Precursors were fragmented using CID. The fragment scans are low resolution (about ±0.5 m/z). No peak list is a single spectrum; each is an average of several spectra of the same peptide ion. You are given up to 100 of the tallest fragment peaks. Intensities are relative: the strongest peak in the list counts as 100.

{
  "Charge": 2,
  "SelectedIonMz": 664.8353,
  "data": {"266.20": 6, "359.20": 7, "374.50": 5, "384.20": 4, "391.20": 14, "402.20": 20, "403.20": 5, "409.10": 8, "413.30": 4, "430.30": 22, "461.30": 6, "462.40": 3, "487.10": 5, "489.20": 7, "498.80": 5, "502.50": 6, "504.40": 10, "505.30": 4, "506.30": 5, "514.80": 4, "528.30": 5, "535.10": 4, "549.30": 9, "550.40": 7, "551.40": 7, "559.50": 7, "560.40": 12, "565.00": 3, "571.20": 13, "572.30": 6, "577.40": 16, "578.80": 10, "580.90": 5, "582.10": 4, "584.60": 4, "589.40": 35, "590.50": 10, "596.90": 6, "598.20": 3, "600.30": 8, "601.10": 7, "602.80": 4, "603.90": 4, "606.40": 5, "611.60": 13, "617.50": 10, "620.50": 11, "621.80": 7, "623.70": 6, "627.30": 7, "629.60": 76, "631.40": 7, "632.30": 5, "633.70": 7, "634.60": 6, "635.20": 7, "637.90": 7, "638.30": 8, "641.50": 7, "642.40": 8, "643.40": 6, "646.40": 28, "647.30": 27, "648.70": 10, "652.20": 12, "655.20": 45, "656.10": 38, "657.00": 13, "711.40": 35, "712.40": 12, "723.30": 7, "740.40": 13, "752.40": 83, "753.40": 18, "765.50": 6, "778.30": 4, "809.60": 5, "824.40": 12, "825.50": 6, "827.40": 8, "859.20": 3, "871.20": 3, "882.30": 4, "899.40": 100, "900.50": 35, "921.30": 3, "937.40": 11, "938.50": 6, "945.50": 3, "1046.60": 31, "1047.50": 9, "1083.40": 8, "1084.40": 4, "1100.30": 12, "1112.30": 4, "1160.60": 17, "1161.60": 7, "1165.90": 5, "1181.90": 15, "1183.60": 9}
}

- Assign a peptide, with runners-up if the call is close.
  APNFFYSQQVK - 99%

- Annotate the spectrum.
  y4 502.50 | y5 589.40 | y6 752.40 | y7 899.40 | y8 1046.60 | y9 1160.60 | y10^2+ 629.60 | b4 430.30 | b5 577.40 | b6 740.40 | b7 827.40 | b9 1083.40 | y10-18^2+ 620.50 | b3-17 266.20 | b4-17 413.30 | b5-17 560.40 | b6-17 723.30 | b8-18 937.40 | a4 402.20 | a5 549.30 | y5 M+1 590.50 | y6 M+1 753.40 | y7 M+1 900.50 | y8 M+1 1047.50 | b9 M+1 1084.40 | y9 M+1 1161.60

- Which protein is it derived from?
  1,3-beta-glucan synthase component bgs1 (bgs1, Q10287), residues 676 to 686.

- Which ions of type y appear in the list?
  y4, y5, y6, y7, y8, y9 and y10.

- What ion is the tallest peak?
  For m/z 899.40, the assignment is y7: the last 7 residues (FYSQQVK), charge 1+.